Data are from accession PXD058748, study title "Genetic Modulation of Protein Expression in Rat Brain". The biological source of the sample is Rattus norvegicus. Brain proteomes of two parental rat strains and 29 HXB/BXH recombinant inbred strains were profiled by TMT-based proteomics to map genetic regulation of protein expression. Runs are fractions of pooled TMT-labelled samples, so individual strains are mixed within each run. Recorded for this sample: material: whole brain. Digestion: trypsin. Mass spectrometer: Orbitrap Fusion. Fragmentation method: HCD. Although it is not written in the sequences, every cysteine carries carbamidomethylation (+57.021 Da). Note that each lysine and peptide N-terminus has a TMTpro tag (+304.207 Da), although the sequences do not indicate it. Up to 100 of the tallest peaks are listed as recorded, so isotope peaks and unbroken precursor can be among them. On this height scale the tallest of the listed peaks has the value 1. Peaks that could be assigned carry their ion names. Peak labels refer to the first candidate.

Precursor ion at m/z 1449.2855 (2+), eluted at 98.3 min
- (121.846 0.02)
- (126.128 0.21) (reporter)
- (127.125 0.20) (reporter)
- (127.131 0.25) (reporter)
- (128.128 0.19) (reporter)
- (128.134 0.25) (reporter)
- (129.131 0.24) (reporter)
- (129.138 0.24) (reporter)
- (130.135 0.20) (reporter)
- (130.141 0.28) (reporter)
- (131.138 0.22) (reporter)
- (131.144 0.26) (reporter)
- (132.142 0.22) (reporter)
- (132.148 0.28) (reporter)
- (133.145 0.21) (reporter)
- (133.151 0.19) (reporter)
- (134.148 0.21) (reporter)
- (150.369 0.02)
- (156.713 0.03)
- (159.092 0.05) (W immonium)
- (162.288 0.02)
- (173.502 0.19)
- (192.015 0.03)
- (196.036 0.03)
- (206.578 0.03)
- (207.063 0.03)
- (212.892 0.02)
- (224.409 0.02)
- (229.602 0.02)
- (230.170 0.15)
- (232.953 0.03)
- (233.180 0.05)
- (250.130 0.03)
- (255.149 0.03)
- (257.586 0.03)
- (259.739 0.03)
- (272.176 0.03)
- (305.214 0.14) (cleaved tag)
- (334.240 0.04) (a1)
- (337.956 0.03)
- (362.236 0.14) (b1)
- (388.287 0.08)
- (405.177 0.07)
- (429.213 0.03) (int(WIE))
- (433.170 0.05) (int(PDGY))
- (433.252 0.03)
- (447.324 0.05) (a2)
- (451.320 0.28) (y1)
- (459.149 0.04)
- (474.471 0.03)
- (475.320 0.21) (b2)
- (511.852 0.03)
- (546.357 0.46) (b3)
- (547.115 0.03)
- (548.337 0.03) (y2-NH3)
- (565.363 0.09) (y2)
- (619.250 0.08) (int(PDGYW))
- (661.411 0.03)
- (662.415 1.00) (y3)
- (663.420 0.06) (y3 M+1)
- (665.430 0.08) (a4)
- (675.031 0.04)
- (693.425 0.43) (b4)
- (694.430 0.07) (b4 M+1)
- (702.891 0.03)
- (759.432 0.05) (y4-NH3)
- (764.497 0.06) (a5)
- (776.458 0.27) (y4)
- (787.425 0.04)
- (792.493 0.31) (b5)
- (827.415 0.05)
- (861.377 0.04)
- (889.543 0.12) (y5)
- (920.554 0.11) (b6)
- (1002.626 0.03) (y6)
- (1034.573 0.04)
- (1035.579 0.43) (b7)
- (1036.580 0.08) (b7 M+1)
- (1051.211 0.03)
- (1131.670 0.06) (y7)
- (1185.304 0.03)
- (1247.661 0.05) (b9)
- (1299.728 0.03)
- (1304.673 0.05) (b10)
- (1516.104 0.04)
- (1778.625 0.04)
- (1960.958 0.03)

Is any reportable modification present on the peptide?
No.

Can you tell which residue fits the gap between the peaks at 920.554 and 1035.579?
They sit 115.025 apart, and that matches aspartate (D) (residue mass 115.027).

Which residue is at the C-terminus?
Lysine [K].

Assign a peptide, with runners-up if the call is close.
GLAFVQDPDGYWIEILNPNK
How sure: 0.99

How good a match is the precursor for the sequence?
By calculation the m/z is 1449.2883, which means an error of -1.9 ppm.

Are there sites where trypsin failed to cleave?
No.

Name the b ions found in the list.
b1, b2, b3, b4, b5, b6, b7, b9 and b10.

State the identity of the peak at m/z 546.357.
That peak, m/z 546.357, is b3: the first 3 residues (GLA), charge 1+.